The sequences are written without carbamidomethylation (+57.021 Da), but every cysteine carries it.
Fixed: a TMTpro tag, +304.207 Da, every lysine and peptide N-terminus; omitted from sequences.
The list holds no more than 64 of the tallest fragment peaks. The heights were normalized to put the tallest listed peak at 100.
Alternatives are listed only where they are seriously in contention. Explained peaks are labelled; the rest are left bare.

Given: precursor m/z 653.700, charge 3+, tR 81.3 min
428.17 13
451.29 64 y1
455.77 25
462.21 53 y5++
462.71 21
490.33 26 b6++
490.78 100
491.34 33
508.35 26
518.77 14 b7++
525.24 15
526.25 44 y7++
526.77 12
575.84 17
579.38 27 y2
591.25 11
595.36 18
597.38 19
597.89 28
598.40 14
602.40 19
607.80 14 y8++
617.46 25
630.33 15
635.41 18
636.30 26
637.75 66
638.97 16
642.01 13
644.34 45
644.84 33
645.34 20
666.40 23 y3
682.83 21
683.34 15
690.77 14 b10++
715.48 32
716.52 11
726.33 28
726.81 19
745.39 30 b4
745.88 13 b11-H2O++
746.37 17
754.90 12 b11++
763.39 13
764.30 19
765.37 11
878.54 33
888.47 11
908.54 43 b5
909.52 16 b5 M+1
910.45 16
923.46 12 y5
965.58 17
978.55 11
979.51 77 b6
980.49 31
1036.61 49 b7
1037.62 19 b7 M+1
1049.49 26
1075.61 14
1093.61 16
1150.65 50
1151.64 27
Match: LLDVYAGPCSQK
Reliability: firm, 99%
Formula: C75[13C]14H145N17[15N]4O25S | Calculated monoisotopic mass: 1958.0792 Da | Explained intensity: 34% | Cleavages seen: 7 of 11 | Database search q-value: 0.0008 | Specificity: one end was not made by the enzyme | Stretches of unproven order: L1-V4, P8-C9

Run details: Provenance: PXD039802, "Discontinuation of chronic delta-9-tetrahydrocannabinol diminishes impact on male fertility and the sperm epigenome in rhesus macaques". This one is from Macaca mulatta. Conditions of this sample: run type: fraction series; material: seminal fluid; mixed conditions: pre-THC, moderate THC, heavy THC and post-discontinuation samples plus pooled reference. Proteolysis: trypsin. MS used: Orbitrap Fusion. Fragment masses are of low resolution, good to about 0.5 m/z.